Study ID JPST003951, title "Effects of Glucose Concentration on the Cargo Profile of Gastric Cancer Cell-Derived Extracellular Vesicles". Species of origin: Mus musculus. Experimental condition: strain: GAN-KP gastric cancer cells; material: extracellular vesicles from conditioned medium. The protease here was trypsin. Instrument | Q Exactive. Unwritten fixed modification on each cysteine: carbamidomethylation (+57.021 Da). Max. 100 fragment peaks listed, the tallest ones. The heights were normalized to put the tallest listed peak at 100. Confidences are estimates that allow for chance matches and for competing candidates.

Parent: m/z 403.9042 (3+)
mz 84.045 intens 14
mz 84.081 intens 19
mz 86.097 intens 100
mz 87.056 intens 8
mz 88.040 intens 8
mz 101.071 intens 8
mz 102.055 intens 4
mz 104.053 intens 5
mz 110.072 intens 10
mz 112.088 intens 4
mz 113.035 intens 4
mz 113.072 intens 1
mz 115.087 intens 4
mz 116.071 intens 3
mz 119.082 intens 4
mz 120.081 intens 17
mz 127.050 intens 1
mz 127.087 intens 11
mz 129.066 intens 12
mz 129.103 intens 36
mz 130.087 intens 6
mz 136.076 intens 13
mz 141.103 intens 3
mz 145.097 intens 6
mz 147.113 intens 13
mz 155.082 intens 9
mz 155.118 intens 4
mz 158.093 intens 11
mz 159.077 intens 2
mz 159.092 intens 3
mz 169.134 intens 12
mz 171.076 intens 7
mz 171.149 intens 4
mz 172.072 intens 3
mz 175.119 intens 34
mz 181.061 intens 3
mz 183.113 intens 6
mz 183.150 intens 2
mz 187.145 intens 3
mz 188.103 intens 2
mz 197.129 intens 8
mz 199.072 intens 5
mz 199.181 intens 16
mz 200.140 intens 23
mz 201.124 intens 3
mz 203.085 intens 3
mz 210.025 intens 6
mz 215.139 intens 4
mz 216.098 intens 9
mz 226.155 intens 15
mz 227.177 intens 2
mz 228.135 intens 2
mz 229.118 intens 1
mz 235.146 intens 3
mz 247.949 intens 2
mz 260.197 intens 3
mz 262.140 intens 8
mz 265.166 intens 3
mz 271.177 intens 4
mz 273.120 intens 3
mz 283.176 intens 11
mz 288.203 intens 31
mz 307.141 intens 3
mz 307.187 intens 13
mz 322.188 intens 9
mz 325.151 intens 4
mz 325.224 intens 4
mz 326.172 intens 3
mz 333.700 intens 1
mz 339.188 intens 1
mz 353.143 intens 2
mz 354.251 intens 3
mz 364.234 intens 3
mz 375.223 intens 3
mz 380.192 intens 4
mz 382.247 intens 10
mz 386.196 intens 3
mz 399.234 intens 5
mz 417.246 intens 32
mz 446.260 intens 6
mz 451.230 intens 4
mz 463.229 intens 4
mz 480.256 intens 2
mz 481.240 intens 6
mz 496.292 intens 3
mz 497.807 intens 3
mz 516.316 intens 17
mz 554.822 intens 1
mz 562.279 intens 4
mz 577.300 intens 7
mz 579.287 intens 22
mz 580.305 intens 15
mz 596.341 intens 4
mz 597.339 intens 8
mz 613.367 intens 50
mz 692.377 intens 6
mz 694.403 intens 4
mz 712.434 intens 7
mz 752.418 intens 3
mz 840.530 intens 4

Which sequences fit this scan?
TNGPKVPVELR
Conf.: 99%

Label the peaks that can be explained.
  175.119 y1
  288.203 y2
  417.246 y3
  516.316 y4
  613.367 y5
  307.187 y5^2
  712.434 y6
  840.530 y7
  497.807 y9^2
  554.822 y10^2
  216.098 b2
  273.120 b3
  597.339 b6
  158.093 y1-17
  271.177 y2-17
  399.234 y3-18
  596.341 y5-17
  199.072 b2-17
  353.143 b4-17
  480.256 b5-18
  481.240 b5-17
  580.305 b6-17
  339.188 b7-17^2
  188.103 a2
  127.087 int. GP-28
  155.082 int. GP
  169.134 int. VP-28
  172.072 int. NG
  197.129 int. VP
  201.124 int. VE-28
  226.155 int. PK
  229.118 int. VE
  283.176 int. GPK
  325.224 int. PKV
  326.172 int. PVE
  382.247 int. GPKV
  84.045 Imm-E-18
  84.081 Imm-K-17
  86.097 Imm-L/I
  87.056 Imm-N
  102.055 Imm-E
  112.088 Imm-R-17

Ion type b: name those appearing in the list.
b2, b3 and b6.

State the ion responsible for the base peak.
m/z: 86.097 | Ion: Imm-L/I | Description: the immonium ion of leucine or isoleucine

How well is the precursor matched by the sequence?
The calculated value is m/z 403.9032, and the resulting error is +2.5 ppm.